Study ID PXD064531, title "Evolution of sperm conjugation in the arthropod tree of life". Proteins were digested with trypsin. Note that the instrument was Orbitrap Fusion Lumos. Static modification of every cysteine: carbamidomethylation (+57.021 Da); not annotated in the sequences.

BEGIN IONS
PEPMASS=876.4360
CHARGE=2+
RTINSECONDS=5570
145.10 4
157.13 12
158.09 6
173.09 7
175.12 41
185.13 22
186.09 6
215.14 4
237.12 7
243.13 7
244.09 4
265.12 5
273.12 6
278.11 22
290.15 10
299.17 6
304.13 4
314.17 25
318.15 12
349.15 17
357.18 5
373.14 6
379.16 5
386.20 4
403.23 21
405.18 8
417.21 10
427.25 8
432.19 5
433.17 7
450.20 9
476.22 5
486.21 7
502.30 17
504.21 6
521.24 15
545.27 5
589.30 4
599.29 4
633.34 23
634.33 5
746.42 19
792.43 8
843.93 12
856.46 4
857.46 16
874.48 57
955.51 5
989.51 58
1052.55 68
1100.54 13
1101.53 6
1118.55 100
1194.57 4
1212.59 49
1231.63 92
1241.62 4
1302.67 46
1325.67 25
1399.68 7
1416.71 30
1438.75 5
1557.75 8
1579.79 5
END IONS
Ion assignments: no ion series assigned
Putative peptide: no confident match
Neutral mass: 1750.857 Da